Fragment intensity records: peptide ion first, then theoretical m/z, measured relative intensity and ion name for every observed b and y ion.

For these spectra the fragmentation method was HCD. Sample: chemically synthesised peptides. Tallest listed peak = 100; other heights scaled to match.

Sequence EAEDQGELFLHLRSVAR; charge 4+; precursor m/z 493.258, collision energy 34
175.119	11	y1
201.087	5	b2
246.156	1	y2
280.172	2	y7+++
294.682	2	y5++
317.866	1	y8+++
351.224	8	y6++
366.889	6	y9+++
404.584	6	y10+++
419.754	39	y7++
432.257	3	y4
466.605	4	y12+++
476.296	61	y8++
549.830	100	y9++
606.372	71	y10++
630.237	1	b6
670.893	16	y11++
699.404	49	y12++
763.434	5	y13++
820.947	3	y14++

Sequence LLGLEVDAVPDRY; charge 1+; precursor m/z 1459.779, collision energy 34
227.175	3	b2
284.197	9	b3
338.182	62	y2
397.281	3	b4
526.324	4	b5
550.262	19	y4
625.392	3	b6
649.330	7	y5
720.367	100	y6
740.419	5	b7
811.456	6	b8
835.394	4	y7
910.524	3	b9
934.463	12	y8
1063.505	1	y9
1176.589	1	y10
1233.611	3	y11
1278.705	3	b12

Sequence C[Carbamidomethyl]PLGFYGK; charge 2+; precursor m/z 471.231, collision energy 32
147.113	19	y1
204.134	50	y2
258.091	11	b2
367.198	48	y3
371.175	41	b3
391.216	44	y7++
428.196	6	b4
514.266	16	y4
571.287	100	y5
575.265	8	b5
684.372	75	y6
738.328	1	b6
781.424	44	y7
795.349	4	b7

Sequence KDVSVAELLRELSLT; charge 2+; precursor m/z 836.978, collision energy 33
120.066	7	y1
233.150	15	y2
244.129	63	b2
320.182	3	y3
343.198	73	b3
430.230	29	b4
433.266	1	y4
529.298	43	b5
537.314	1	y9++
556.327	9	b10++
562.308	2	y5
600.335	18	b6
620.848	32	b11++
677.390	47	b12++
718.409	33	y6
720.906	80	b13++
729.378	13	b7
777.448	55	b14++
831.493	33	y7
842.462	14	b8
944.578	31	y8
955.546	9	b9
1073.620	39	y9
1111.647	6	b10
1144.657	100	y10
1240.690	5	b11
1243.726	25	y11
1330.758	39	y12
1353.774	5	b12
1429.826	9	y13
1440.806	2	b13
1544.853	2	y14

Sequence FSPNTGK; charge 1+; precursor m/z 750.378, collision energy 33
147.113	3	y1
204.134	6	y2
235.108	2	b2
305.182	31	y3
419.225	10	y4
516.278	100	y5
547.251	3	b5
603.310	13	y6
604.273	2	b6